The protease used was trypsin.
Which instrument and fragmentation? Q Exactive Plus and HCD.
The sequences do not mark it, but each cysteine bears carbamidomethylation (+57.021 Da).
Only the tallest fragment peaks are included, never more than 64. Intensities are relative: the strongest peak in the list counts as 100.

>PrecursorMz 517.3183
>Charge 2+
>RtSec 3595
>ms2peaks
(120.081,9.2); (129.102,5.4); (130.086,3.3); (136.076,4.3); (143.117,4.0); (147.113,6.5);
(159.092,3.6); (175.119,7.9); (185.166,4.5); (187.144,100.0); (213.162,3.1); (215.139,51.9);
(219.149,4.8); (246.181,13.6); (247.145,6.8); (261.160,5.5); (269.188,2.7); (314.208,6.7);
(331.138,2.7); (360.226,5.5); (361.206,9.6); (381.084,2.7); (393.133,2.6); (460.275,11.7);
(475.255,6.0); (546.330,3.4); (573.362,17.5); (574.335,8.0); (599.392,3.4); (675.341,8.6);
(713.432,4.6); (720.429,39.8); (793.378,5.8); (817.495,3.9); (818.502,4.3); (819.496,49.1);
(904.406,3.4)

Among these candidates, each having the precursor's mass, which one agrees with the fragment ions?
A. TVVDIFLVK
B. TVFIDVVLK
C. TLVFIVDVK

It's C: TLVFIVDVK. Count the b and y ions that match: 2 for A, 2 for B and 9 for C.

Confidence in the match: high, 99%
Fragment assignments: 147.113 (y1), 246.181 (y2), 361.206 (y3), 460.275 (y4), 573.362 (y5), 720.429 (y6), 819.496 (y7), 215.139 (b2), 314.208 (b3), 129.102 (y1-H2O), 130.086 (y1-NH3), 187.144 (a2), 219.149 (internal VF-CO), 247.145 (internal VF), 261.160 (internal FI), 360.226 (internal LVF), 475.255 (internal FIVD), 120.081 (F immonium)